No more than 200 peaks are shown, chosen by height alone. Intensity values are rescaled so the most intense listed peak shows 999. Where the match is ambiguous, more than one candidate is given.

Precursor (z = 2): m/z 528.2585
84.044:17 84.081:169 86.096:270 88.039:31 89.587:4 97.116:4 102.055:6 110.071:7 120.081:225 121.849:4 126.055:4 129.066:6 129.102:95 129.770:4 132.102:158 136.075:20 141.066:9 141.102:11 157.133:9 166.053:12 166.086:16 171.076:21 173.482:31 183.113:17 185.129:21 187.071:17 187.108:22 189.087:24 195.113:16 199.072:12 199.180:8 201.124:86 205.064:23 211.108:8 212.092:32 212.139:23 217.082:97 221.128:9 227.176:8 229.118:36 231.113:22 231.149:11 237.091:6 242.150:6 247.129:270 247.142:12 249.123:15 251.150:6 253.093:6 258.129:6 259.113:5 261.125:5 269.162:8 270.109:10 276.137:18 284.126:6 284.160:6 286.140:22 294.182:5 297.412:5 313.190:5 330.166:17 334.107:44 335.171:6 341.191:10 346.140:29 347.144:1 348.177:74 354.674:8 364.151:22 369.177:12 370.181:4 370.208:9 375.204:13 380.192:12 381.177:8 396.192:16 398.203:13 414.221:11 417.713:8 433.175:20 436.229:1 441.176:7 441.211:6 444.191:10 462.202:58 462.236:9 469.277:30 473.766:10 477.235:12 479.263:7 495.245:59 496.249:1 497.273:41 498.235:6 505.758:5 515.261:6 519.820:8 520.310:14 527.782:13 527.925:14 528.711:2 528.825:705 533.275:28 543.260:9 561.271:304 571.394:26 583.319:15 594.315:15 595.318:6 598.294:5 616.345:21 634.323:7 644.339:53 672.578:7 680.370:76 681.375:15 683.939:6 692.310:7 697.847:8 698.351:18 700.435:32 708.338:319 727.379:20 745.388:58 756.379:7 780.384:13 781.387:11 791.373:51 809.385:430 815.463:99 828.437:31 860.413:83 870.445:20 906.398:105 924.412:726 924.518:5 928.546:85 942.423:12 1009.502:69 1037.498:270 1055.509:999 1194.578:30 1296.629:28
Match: KM(ox)GEVFTDL
Certainty: 99%
Molecular formula: C46H74N10O16S
Bond coverage: 6 of 8
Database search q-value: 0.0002
Organism: Homo sapiens
Neutral mass: 1054.502 Da
Peaks accounted for:
84.044,imm. E-18
84.081,imm. K-17
86.096,imm. L/I
88.039,imm. D
102.055,imm. E
120.081,imm. F
132.102,y(1)
187.071,internal GE
189.087,internal TD-28
199.072,internal TD-18
205.064,internal M(ox)G
212.139,b(2)-64
217.082,internal TD
221.128,internal FT-28
229.118,y(2)-18
231.113,internal FT-18
247.129,y(2)
247.142,internal VF
249.123,internal FT
258.129,b(2)-18
259.113,b(2)-17
269.162,b(3)-64
276.137,b(2)
286.140,internal GEV
330.166,y(3)-18
334.107,internal M(ox)GE
346.140,internal FTD-18
347.144,internal FTD-18 M+1
348.177,y(3)
354.674,b(6)^2
364.151,internal FTD
396.192,b(7)-18^2
398.203,b(4)-64
433.175,internal M(ox)GEV
444.191,b(4)-18
462.202,b(4)
477.235,y(4)-18
495.245,y(4)
496.249,y(4) M+1
497.273,b(5)-64
533.275,a(5)
543.260,b(5)-18
561.271,b(5)
594.315,y(5)
595.318,y(5) M+1
644.339,b(6)-64
708.338,b(6)
745.388,b(7)-64
780.384,y(7)
781.387,a(7)
791.373,b(7)-18
809.385,b(7)
860.413,b(8)-64
906.398,b(8)-18
924.412,b(8)
1055.509,prec

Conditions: Species of origin: Homo sapiens. Sample details: run type: fraction series; strain: SK-N-MC expressing HLA-A*02:01; material: cells; health: Ewing sarcoma; treatment: untreated; extract: HLA class I peptides (bb7.2 immunoprecipitation); fraction: 4. Protease treatment was omitted before the peptides were measured. Instrument | Orbitrap Fusion.